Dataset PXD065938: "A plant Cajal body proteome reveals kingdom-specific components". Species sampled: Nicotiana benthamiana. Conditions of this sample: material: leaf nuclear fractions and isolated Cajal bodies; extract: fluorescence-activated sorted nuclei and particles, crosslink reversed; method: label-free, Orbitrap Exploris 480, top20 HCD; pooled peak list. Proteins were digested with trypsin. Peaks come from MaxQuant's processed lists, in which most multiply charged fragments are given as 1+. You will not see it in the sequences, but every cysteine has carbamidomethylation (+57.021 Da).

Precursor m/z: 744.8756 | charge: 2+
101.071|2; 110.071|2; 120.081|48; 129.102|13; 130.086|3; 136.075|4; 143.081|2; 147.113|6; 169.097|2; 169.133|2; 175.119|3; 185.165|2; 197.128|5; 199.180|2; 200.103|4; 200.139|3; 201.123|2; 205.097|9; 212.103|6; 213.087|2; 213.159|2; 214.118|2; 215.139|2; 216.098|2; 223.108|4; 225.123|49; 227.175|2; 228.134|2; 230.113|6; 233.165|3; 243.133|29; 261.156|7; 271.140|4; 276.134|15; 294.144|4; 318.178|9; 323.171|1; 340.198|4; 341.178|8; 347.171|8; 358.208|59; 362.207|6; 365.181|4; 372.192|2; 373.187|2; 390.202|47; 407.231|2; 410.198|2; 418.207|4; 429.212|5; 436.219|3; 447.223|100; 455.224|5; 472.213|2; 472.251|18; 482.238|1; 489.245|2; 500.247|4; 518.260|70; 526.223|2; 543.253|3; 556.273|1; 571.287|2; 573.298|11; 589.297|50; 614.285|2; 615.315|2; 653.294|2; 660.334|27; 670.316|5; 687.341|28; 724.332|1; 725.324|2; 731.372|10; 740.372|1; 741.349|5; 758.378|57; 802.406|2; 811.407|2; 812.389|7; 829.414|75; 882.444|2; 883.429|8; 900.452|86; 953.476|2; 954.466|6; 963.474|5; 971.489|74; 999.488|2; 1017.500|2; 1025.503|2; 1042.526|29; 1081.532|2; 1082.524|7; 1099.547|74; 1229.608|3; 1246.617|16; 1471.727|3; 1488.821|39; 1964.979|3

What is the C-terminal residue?
Lysine, K.

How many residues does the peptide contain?
15 residues in total.

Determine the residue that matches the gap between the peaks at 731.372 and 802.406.
Spacing 71.034 -> alanine (A), residue mass 71.037.

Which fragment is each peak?
147.113 [y1], 261.156 [y2], 358.208 [y3], 472.251 [y4], 573.298 [y5], 687.341 [y6], 758.378 [y7], 829.414 [y8], 900.452 [y9], 971.489 [y10], 1042.526 [y11], 1099.547 [y12], 1246.617 [y13], 243.133 [b2], 390.202 [b3], 447.223 [b4], 518.260 [b5], 589.297 [b6], 660.334 [b7], 731.372 [b8], 802.406 [b9], 1017.500 [b11], 129.102 [y1-18], 130.086 [y1-17], 340.198 [y3-18], 341.178 [y3-17], 455.224 [y4-17], 556.273 [y5-17], 670.316 [y6-17], 740.372 [y7-18], 741.349 [y7-17], 811.407 [y8-18], 812.389 [y8-17], 882.444 [y9-18], 883.429 [y9-17], 953.476 [y10-18], 954.466 [y10-17], 1025.503 [y11-17], 1081.532 [y12-18], 1082.524 [y12-17], 225.123 [b2-18], 372.192 [b3-18], 429.212 [b4-18], 500.247 [b5-18], 571.287 [b6-18], 999.488 [b11-18], 215.139 [a2], 362.207 [a3], 143.081 [int AA], 200.103 [int GAA], 205.097 [int FG], 212.103 [int NP], 214.118 [int AAA], 216.098 [int NT], 271.140 [int GAAA], 276.134 [int FGA], 347.171 [int FGAA], 120.081 [immonium F]

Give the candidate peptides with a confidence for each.
[+42.0106]-SIFGAAAAANTNPNK
Reliability: confident

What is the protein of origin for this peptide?
Rae1-like protein At1g80670 (LOC104219221, A0A1U7W0J7, Nicotiana sylvestris), residues 2 to 16; the same sequence is also encoded elsewhere (other genes: 3).

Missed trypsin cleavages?
No.

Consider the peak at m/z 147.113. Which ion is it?
The m/z 147.113 peak is y1, meaning the last residue (K), charge 1+.

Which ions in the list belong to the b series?
b2, b3, b4, b5, b6, b7, b8, b9 and b11.